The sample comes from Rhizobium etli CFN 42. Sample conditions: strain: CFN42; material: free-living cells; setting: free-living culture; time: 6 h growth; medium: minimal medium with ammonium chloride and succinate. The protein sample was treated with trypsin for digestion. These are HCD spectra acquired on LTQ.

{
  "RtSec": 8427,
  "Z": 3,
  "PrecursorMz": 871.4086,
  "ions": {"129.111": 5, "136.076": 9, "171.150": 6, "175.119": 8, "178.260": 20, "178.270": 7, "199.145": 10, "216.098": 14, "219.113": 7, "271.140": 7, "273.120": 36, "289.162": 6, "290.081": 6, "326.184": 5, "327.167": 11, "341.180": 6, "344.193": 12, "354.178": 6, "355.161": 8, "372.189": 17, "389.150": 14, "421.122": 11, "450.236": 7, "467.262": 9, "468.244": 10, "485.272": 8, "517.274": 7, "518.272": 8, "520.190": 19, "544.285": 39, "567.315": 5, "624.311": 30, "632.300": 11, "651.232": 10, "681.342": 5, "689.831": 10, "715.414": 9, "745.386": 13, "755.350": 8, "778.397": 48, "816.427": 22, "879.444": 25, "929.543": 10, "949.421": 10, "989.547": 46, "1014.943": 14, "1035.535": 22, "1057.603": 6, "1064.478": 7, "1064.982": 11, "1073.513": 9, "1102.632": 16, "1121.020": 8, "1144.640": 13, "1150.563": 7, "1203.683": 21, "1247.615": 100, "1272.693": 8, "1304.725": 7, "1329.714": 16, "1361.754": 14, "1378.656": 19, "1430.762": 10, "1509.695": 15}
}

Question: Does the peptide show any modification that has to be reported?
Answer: Yes. Mods: carbamidomethylation on C8.

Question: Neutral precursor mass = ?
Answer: Result 2611.204 Da; calc: (m/z − 1.00728) × 3.

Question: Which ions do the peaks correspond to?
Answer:
y1 175.119
y5 544.285
y6 681.342
y7 778.397
y8 879.444
y10 1035.535
y10++ 518.272
y11 1150.563
y12 1247.615
y12++ 624.311
y13 1378.656
y13++ 689.831
y14 1509.695
y14++ 755.350
y17++ 949.421
y18++ 1014.943
y19++ 1064.478
y20++ 1121.020
b2 216.098
b3 273.120
b4 372.189
b5 485.272
b4-H2O 354.178
b4-NH3 355.161
b5-H2O 467.262
b5-NH3 468.244
b6-NH3 567.315
a4 344.193
int. NGV 271.140
int. C[Carbamidomethyl]E 290.081
int. C[Carbamidomethyl]EV 389.150
int. MC[Carbamidomethyl]E 421.122
int. VMC[Carbamidomethyl]E 520.190
y19++ isotope 1064.982

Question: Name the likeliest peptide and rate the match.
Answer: TNGVLVMC[Carbamidomethyl]EVMMPDGVTPHPSNAR
Posterior probability: 99%
Further peaks fit a co-eluting peptide: VVLTGGASQLTGLAEVAR, charge 2, m/z 871.50; its peaks: b2 199.145, y7 715.414, y9 929.543, y10 1057.603, y11 1144.640, y13 1272.693, y14 1329.714, y15 1430.762